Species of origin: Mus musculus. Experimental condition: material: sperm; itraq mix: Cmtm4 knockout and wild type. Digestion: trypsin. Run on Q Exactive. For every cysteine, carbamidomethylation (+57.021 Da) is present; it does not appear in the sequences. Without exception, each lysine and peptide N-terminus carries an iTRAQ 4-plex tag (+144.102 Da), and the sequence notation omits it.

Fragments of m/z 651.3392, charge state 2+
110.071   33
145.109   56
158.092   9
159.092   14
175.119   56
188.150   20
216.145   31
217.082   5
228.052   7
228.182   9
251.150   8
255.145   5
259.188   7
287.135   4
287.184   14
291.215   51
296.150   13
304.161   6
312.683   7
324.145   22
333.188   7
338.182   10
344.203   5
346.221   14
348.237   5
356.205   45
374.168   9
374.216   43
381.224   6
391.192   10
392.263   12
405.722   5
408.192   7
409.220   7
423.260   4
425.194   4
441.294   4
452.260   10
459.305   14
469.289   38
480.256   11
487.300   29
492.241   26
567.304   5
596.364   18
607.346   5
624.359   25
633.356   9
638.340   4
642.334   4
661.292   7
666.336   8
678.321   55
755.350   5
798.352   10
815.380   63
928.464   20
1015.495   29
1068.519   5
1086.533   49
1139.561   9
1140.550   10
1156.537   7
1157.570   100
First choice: AASLHWTSER
Chance of being right: 0.99
Could also be: none
Explained intensity: 74%
Cleavages seen: 9 of 9
From protein: Succinate dehydrogenase [ubiquinone] cytochrome b small subunit, mitochondrial (Sdhd, Q9CXV1)
Observed mass: 1300.664 Da
Fragment ions: [(815.380, "y6"), (145.109, "tag ion"), (175.119, "y1"), (678.321, "y5"), (1086.533, "y9"), (356.205, "b3-H2O"), (374.216, "b3"), (469.289, "b4-H2O"), (110.071, "Imm-H"), (216.145, "b1"), (487.300, "b4"), (1015.495, "y8"), (492.241, "y4"), (624.359, "b5"), (324.145, "internal-HW"), (928.464, "y7"), (188.150, "a1"), (596.364, "a5"), (346.221, "a3"), (459.305, "a4"), (287.184, "b2"), (159.092, "Imm-W"), (296.150, "internal-HW-CO"), (391.192, "y3"), (798.352, "y6-NH3"), (338.182, "internal-SLH"), (158.092, "y1-NH3"), (374.168, "y3-NH3"), (251.150, "internal-LH"), (409.220, "internal-ASLH"), (312.683, "b5++"), (661.292, "y5-NH3"), (259.188, "a2"), (408.192, "y6++"), (304.161, "y2"), (1068.519, "y9-H2O"), (217.082, "internal-SE"), (405.722, "b6++"), (287.135, "y2-NH3"), (425.194, "internal-HWT"), (642.334, "precursor-H2O++")]